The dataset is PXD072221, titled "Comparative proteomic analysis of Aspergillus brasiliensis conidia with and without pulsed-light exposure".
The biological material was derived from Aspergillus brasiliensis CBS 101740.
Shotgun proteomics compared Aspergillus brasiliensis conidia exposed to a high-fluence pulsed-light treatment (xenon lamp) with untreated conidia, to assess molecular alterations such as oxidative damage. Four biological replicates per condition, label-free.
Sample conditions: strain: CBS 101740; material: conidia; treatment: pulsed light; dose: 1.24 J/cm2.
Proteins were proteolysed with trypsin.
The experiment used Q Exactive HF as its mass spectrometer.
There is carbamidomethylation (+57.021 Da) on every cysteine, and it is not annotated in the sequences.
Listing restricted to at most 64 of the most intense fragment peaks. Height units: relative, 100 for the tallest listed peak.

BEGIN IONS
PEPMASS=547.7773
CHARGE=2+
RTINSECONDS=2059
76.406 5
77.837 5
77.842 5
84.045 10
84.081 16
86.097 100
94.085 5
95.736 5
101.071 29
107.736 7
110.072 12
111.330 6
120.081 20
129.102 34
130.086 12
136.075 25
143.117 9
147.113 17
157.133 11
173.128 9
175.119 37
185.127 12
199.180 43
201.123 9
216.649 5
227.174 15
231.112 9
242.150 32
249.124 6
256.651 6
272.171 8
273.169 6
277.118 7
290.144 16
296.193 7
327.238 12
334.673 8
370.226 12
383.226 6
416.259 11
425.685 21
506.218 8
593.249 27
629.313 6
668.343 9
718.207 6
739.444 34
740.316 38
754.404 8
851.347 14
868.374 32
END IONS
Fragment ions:
y1: 175.119
y2: 290.144
y4: 506.218
y5: 593.249
y6: 740.316
y7: 868.374
b2: 227.174
y7-NH3: 851.347
y7-H2O^2+: 425.685
a2: 199.180
a3: 327.238
internal-LQ: 242.150
imm E-H2O: 84.045
imm L/I: 86.097
imm Q: 101.071
imm F: 120.081
Ranking:
1. ILQFSSEDR (99%)
Formula: C47H75N13O17 | Theoretical neutral mass: 1093.5404 Da | From protein: RmlD-like substrate binding domain-containing protein (ASPBRDRAFT_38094, A0A1L9UW25) | Precursor neutral mass: 1093.540 Da